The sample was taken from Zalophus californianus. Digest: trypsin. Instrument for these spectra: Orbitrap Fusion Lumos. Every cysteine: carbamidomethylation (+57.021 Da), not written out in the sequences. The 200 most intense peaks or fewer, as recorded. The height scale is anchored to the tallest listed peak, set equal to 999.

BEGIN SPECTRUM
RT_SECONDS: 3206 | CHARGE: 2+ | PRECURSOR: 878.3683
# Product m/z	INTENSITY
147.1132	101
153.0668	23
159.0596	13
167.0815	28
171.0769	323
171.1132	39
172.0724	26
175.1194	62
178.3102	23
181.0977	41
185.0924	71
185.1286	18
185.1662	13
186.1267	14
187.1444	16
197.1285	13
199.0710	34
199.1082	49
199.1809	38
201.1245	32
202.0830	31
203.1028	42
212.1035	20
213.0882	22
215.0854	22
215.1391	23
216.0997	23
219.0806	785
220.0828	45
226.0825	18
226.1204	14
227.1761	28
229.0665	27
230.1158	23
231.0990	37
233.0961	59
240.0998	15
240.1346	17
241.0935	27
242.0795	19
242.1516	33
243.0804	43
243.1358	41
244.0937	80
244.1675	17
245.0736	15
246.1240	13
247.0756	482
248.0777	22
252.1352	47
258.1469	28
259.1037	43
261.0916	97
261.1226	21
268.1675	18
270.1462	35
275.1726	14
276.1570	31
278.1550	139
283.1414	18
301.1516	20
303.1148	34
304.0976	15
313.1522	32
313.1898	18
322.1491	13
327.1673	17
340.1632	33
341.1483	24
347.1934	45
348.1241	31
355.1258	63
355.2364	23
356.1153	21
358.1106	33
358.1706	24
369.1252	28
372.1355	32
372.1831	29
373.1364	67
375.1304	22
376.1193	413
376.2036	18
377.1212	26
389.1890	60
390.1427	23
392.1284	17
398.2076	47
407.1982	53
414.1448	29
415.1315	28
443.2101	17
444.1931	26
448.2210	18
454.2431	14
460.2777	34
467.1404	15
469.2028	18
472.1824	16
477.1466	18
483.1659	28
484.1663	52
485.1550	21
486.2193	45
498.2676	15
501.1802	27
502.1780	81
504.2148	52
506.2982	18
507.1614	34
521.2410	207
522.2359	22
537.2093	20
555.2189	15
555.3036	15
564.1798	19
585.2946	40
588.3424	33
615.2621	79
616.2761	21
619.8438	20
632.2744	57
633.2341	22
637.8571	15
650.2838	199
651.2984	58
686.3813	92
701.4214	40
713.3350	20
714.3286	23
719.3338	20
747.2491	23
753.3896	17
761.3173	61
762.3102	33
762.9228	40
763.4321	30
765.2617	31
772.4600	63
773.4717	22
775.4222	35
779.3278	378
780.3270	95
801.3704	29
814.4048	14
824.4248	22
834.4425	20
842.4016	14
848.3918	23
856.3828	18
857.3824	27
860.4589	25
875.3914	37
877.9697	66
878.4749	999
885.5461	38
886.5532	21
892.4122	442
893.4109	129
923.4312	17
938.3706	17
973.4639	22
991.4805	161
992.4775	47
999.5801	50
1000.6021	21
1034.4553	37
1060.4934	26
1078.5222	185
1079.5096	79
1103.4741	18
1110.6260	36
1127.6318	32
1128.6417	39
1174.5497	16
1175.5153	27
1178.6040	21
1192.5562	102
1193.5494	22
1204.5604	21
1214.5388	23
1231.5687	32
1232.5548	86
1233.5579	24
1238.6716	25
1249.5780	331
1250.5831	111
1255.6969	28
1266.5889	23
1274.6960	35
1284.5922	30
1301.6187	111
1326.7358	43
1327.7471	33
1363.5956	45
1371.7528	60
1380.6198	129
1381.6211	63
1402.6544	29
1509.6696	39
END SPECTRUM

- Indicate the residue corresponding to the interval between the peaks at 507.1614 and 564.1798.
  gap=57.0184; residue=glycine (G); residue mass=57.0215

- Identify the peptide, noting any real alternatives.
  1. DMEMGNSVIEENEMK (prob. 99%)

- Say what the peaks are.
  y1 at 147.1132, int GN at 172.0724, int NS at 202.0830, int IE-CO at 215.1391, int EN-CO at 216.0997, a2 at 219.0806, a2 iso1 at 220.0828, int EN-H2O at 226.0825, b2-H2O at 229.0665, int ME-CO at 233.0961, int GNS-H2O at 241.0935, int ME-H2O at 243.0804, int IE at 243.1358, int EN at 244.0937, b2 at 247.0756, b2 iso1 at 248.0777, int GNS at 259.1037, int ME at 261.0916, y2 at 278.1550, int NSV-H2O at 283.1414, int NSV at 301.1516, int MGN at 303.1148, a3 at 348.1241, int EEN-H2O at 355.1258, b3-H2O at 358.1106, int EEN at 373.1364, b3 at 376.1193, b3 iso1 at 377.1212, y3-H2O at 389.1890, int MGNS at 390.1427, y3 at 407.1982, int IEEN at 486.2193, int EENE at 502.1780, y4-NH3 at 504.2148, b4 at 507.1614, y4 at 521.2410, b5 at 564.1798, y5-H2O at 632.2744, y5 at 650.2838, b7-H2O at 747.2491, y6-H2O at 761.3173, b7 at 765.2617, y6 at 779.3278, y6 iso1 at 780.3270, y7-NH3 at 875.3914, y7 at 892.4122, y7 iso1 at 893.4109, y8-H2O at 973.4639, y8 at 991.4805, y8 iso1 at 992.4775, y9-H2O at 1060.4934, y9 at 1078.5222, y10-H2O at 1174.5497, y10 at 1192.5562, y10 iso1 at 1193.5494, y11-H2O at 1231.5687, y11-NH3 at 1232.5548, y11-NH3 iso1 at 1233.5579, y11 at 1249.5780, y11 iso1 at 1250.5831, y12-NH3 at 1363.5956, y12 at 1380.6198, y12 iso1 at 1381.6211, y13 at 1509.6696
Probable co-eluting peptide: IIQTPGLWESENQNK, charge 2, m/z 878.95; its peaks: b2 at 227.1761, b3 at 355.2364, y6 at 719.3338, y8 at 1034.4553, y10 at 1204.5604, y11 at 1301.6187